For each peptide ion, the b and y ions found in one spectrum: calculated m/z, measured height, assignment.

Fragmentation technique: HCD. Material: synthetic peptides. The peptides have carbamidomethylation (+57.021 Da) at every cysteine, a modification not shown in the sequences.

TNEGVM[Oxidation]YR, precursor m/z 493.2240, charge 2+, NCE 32
175.119 41 y(1)
216.098 82 b(2)
321.157 5 y(5)++
338.182 29 y(2)
345.140 8 b(3)
485.218 75 y(3)
584.286 29 y(4)
641.308 100 y(5)
770.350 83 y(6)
884.393 13 y(7)

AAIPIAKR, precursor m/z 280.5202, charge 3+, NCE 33
143.081 8 b(2)
175.119 59 y(1)
244.171 3 y(4)++
292.698 37 y(5)++
303.214 9 y(2)
374.251 100 y(3)
487.335 84 y(4)
584.388 79 y(5)

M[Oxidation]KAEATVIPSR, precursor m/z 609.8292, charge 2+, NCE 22
175.119 3 y(1)
276.138 64 b(2)
347.175 40 b(3)
359.204 100 y(3)
472.288 36 y(4)
476.217 25 b(4)
536.311 5 y(10)++
547.254 21 b(5)
571.356 22 y(5)
648.302 13 b(6)
672.404 37 y(6)
743.441 50 y(7)
747.371 27 b(7)
860.455 61 b(8)
872.484 64 y(8)
943.521 91 y(9)
1071.616 4 y(10)

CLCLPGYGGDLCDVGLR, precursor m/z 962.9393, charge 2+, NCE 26
175.119 2 y(1)
274.122 20 b(2)
345.224 6 y(3)
434.153 72 b(3)
444.293 6 y(4)
547.237 30 b(4)
559.320 2 y(5)
644.289 2 b(5)
689.825 29 y(13)++
701.311 2 b(6)
719.350 2 y(6)
746.367 8 y(14)++
826.382 4 y(15)++
832.435 5 y(7)
864.374 8 b(7)
921.396 2 b(8)
947.461 2 y(8)
1004.483 5 y(9)
1061.504 23 y(10)
1224.568 4 y(11)
1281.589 6 y(12)
1378.642 100 y(13)
1491.726 6 y(14)
1651.757 2 y(15)

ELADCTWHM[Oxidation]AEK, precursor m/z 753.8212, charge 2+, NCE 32
147.113 47 y(1)
243.134 100 b(2)
276.155 24 y(2)
314.171 10 b(3)
347.193 34 y(3)
409.187 2 y(6)++
429.198 12 b(4)
459.711 2 y(7)++
494.228 52 y(4)
539.726 34 y(8)++
589.229 5 b(5)
597.239 33 y(9)++
631.287 75 y(5)
632.758 64 y(10)++
689.300 32 y(11)++
817.366 45 y(6)
876.356 3 b(7)
918.414 31 y(7)
1013.415 9 b(8)
1078.444 37 y(8)
1160.450 6 b(9)
1193.471 38 y(9)
1231.487 5 b(10)
1264.509 43 y(10)
1360.530 6 b(11)

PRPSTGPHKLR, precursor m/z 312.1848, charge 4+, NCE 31
127.584 7 b(2)++
175.119 49 y(1)
208.653 2 y(3)++
219.627 3 b(4)++
254.161 73 b(2)
270.150 2 b(5)++
277.182 34 y(4)++
288.203 64 y(2)
298.661 11 b(6)++
325.708 39 y(5)++
331.526 13 y(9)+++
354.219 44 y(6)++
383.560 38 y(10)+++
404.743 30 y(7)++
416.298 100 y(3)
438.246 9 b(4)
448.259 42 y(8)++
479.764 2 b(9)++
496.785 6 y(9)++
553.357 42 y(4)
596.315 34 b(6)
650.410 15 y(5)
707.431 19 y(6)
808.479 8 y(7)
895.511 10 y(8)

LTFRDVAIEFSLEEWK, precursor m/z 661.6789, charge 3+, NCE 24
147.113 15 y(1)
215.139 10 b(2)
333.192 18 y(2)
362.207 5 b(3)
396.200 8 y(6)++
402.224 15 b(7)++
458.766 12 b(8)++
462.235 15 y(3)
469.735 20 y(7)++
523.287 27 b(9)++
590.798 10 y(9)++
591.277 38 y(4)
704.361 35 y(5)
732.404 15 b(6)
791.393 75 y(6)
803.441 100 b(7)
884.949 18 y(14)++
916.525 48 b(8)
935.473 5 y(15)++
938.462 75 y(7)
1045.568 40 b(9)
1067.504 50 y(8)
1180.589 10 y(9)

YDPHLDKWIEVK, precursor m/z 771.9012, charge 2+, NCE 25
147.113 3 y(1)
246.181 6 y(2)
279.098 3 b(2)
513.209 2 b(4)
584.330 2 y(9)++
626.293 1 b(5)
632.856 100 y(10)++
649.314 1 b(10)++
674.387 1 y(5)
690.370 2 y(11)++
698.848 4 b(11)++
802.482 2 y(6)
917.509 3 y(7)
1030.593 4 y(8)
1297.621 4 b(10)
1396.690 2 b(11)

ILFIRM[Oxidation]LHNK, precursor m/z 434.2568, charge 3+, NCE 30
147.113 27 y(1)
227.175 14 b(2)
261.156 34 y(2)
398.215 9 y(3)
407.721 10 y(6)++
464.263 18 y(7)++
511.299 2 y(4)
537.797 100 y(8)++
594.340 71 y(9)++
790.464 4 b(6)
814.435 13 y(6)
927.519 4 y(7)

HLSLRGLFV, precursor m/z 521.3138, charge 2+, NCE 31
118.086 3 y(1)
251.150 42 b(2)
265.155 6 y(2)
304.187 1 b(5)++
338.182 2 b(3)
389.240 7 b(7)++
462.774 14 b(8)++
591.361 2 y(5)
704.445 6 y(6)
777.473 5 b(7)
791.477 100 y(7)
904.561 62 y(8)
924.541 3 b(8)

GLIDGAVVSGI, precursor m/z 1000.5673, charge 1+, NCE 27
171.113 3 b(2)
189.123 2 y(2)
276.155 10 y(3)
284.197 2 b(3)
375.224 8 y(4)
399.224 11 b(4)
456.245 9 b(5)
474.292 12 y(5)
527.282 55 b(6)
545.329 1 y(6)
602.351 3 y(7)
626.351 100 b(7)
717.378 4 y(8)
725.419 48 b(8)
812.451 20 b(9)
830.462 3 y(9)
869.473 7 b(10)